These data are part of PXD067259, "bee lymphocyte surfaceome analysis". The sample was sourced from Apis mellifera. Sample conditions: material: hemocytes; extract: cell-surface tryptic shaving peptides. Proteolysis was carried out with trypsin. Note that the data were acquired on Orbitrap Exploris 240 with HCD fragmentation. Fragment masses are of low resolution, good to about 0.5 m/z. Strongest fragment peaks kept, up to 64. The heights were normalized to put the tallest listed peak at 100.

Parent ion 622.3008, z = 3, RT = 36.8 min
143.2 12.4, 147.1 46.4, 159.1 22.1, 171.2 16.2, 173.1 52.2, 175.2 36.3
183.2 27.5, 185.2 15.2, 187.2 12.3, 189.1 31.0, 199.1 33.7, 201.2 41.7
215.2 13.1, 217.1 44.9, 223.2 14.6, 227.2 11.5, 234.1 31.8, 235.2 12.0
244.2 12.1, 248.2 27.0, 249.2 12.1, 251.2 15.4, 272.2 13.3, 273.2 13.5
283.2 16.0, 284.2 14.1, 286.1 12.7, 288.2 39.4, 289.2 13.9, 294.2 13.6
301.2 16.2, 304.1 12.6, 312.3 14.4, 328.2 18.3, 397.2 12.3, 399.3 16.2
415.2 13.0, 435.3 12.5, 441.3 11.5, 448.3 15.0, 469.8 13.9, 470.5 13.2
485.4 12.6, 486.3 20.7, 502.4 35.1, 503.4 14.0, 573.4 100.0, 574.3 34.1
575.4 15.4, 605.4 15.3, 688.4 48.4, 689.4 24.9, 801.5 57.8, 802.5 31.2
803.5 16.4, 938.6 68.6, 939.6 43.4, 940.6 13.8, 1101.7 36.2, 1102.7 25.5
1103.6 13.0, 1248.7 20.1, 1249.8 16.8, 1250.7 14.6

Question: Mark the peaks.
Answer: 175.2 [y(1) +R]; 502.4 [y(4) +PVM]; 573.4 [y(5) +A]; 688.4 [y(6) +D]; 801.5 [y(7) +L]; 938.6 [y(8) +H]; 469.8 [y(8) 2+]; 1101.7 [y(9) +Y]; 1248.7 [y(10) +F]; 201.2 [b(2) +IS]; 288.2 [y(2)-H2O]; 485.4 [y(4)-NH3]; 183.2 [b(2)-H2O]; 312.3 [b(3)-H2O]; 399.3 [b(4)-H2O]; 173.1 [a(2)]; 503.4 [y(4) 13C]; 574.3 [y(5) 13C]; 689.4 [y(6) 13C]; 802.5 [y(7) 13C]; 939.6 [y(8) 13C]; 1102.7 [y(9) 13C]; 1249.8 [y(10) 13C]

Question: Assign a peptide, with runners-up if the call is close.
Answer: ISESEAFYHLDAPVMR
P(correct): 99%

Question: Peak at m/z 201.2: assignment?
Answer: m/z 201.2 is assigned as b(2), that is, the first 2 residues (IS), charge 1+.

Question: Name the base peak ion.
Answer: The annotation at m/z 573.4 is y(5), which stands for the last 5 residues (APVMR), charge 1+.

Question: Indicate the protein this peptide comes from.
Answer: Pyruvate dehydrogenase E1 component subunit beta (PDHB, A0A7M6UMZ6), residues 301 to 316.